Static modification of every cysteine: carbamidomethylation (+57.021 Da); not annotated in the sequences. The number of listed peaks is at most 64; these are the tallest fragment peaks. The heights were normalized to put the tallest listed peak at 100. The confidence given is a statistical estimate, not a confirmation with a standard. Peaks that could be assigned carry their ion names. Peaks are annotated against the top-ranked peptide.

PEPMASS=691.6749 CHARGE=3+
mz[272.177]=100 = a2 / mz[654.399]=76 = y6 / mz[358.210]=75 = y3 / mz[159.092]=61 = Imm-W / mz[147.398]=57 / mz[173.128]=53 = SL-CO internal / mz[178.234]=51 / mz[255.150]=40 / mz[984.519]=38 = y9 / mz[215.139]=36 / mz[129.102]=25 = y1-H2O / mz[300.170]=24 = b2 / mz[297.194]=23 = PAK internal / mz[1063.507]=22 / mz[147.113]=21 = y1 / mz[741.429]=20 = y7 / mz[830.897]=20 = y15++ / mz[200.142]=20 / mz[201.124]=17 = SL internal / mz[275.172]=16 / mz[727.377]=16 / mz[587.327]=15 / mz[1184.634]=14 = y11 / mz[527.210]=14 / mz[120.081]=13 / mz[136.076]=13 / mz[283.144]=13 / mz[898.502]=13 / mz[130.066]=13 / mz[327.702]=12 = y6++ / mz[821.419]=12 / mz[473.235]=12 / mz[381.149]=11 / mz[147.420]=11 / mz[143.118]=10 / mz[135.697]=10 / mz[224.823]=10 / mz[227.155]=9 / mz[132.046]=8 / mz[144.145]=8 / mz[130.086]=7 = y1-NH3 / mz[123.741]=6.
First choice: WLLNSCDSLDQSPAKPNK (0.90)
Modifications: only the fixed ones
Chemical formula: C89H141N25O30S
Precursor error: +1.5 ppm
Explained intensity: 56%
Bond coverage: 8 of 17
From protein: Rho guanine nucleotide exchange factor 7 isoform X2 (LOC113501504, A0A7E5WCM9)
Protein's organism: Trichoplusia ni
Order not shown by the fragments: W1-L2, N4-D7, S8-L9, D10-Q11, P13-K15, P16-N17

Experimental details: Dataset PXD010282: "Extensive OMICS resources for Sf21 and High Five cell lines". Species listed for the study: Spodoptera frugiperda and Trichoplusia ni. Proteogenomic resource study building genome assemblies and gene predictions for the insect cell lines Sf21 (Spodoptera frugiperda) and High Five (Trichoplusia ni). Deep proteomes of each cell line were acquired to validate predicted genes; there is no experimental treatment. The protease here was trypsin. The peak lists were processed by MaxQuant, which moves fragments of known charge to their 1+ m/z.